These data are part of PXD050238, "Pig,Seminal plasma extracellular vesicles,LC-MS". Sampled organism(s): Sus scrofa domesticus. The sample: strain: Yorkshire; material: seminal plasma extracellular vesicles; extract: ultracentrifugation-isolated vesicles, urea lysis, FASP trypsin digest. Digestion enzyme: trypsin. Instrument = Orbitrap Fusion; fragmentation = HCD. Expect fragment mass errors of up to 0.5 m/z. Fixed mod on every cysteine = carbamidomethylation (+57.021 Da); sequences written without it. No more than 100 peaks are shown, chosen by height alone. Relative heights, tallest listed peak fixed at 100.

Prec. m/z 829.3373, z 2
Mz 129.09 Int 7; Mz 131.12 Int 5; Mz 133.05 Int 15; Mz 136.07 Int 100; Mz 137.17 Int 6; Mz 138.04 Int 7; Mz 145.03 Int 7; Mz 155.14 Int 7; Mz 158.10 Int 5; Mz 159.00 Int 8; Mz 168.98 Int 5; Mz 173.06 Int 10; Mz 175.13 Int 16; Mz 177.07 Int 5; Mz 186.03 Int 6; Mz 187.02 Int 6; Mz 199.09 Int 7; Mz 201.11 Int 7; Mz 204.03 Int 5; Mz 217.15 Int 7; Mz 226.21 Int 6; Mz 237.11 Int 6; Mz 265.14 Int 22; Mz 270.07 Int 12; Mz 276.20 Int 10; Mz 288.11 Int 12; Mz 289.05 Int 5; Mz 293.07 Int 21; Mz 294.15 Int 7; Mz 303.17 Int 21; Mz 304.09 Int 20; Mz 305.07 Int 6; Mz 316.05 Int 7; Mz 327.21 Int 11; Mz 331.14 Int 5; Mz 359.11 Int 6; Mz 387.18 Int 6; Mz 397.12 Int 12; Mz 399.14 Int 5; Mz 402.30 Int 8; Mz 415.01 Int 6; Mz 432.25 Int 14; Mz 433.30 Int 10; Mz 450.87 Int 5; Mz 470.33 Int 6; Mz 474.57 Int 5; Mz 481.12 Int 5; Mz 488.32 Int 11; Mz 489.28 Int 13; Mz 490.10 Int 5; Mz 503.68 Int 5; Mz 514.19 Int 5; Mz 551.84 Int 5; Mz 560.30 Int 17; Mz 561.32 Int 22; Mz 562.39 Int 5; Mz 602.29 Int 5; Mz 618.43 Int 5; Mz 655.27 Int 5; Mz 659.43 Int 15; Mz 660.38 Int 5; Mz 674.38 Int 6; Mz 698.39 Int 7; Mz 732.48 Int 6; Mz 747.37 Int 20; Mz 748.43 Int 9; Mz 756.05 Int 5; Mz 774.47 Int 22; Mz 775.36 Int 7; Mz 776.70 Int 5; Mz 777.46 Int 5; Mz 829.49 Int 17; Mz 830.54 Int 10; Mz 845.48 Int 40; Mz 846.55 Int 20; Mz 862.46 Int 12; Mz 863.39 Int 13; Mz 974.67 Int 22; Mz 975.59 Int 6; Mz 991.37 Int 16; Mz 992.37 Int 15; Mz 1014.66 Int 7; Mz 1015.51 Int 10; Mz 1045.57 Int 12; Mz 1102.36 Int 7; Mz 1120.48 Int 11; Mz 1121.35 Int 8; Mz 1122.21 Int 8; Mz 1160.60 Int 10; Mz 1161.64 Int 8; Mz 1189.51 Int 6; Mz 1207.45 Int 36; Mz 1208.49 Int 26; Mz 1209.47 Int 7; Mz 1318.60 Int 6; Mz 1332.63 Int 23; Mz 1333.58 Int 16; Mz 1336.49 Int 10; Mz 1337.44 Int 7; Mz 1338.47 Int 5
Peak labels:
136.07	immonium Y
1207.45	y9+
561.32	y4+
303.17	y2+
747.37	y5+
991.37	y7+
175.13	y1+
432.25	y3+
862.46	y6+
1120.48	y8+
1336.49	y10+
748.43	y5+ isotope
1121.35	y8+ isotope
1102.36	y8-H2O+
1318.60	y10-H2O+
1189.51	y9-H2O+
562.39	y4+ isotope
158.10	y1-NH3+
131.12	a2+
Suggested sequence: GTYESEEDWEEQR
Estimated probability: 0.99
Modified residues: none
Calculated monoisotopic mass: 1656.6540 Da
Backbone bonds with an ion: 10 of 12
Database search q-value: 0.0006
Observed mass: 1656.660 Da
Stretches of unproven order: G1-Y3